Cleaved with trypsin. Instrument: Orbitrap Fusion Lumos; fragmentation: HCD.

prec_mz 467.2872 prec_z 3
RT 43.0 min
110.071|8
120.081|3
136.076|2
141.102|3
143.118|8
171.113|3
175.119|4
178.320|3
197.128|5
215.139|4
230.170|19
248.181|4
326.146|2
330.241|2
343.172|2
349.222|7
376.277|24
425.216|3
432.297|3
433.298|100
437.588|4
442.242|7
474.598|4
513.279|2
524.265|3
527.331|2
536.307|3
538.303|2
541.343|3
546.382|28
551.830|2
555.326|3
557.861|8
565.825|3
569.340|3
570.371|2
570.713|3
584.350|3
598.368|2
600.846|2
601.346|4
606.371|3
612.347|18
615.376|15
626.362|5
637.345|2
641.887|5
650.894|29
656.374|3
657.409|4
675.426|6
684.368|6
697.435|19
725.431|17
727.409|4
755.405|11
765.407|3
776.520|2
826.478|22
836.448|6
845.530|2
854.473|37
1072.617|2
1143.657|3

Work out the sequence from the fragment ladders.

A neutral mass of 1398.840 Da follows from the precursor at m/z 467.2872 with charge 3+.

From a start of water plus a proton (19.018), the y ions read from the C-terminal end:
y1 376.277: +357.259 = K(+229.16)
y2 433.298: +57.021 = G
y3 546.382: +113.084 = L/I
y4 675.426: +129.044 = E
y6 845.530: +170.104 = a gap (could be A + V, or G + L/I, in either order)
From the last y ion to the whole peptide (MH+): 554.32 = a gap, not read here

Reading the b ions from the N-terminus, with a proton (1.007) as the start:
b2 171.113: +170.106 = a gap (could be A + V, or G + L/I, in either order)
b4 442.242: +271.129 = a gap (could be D + R, in either order)
b5 555.326: +113.084 = L/I
b6 612.347: +57.021 = G
b7 725.431: +113.084 = L/I
b8 854.473: +129.042 = E
Remainder from the last b ion to MH+ minus water: 527.36 = a gap, not read here

That gives <170.106><271.129>LGLELGK[TMT6plex]; these steps do not settle the rest. Any L could be I.

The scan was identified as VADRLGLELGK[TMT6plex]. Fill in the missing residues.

170.106: VA, 170.106 by calculation
271.129: DR, 271.128 by calculation
Peptide mass: 1398.840 Da (calculated).

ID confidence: 99%
Fragment matches:
143.118,a2
171.113,b2
230.170,cleaved tag
343.172,int ADR
376.277,y1
425.216,b4-17
433.298,y2
442.242,b4
527.331,a5
538.303,b5-17
546.382,y3
555.326,b5
557.861,y8^2
584.350,a6
606.371,y9-18^2
612.347,b6
615.376,y9^2
641.887,y10-18^2
650.894,y10^2
657.409,y4-18
675.426,y4
697.435,a7
725.431,b7
826.478,a8
845.530,y6
854.473,b8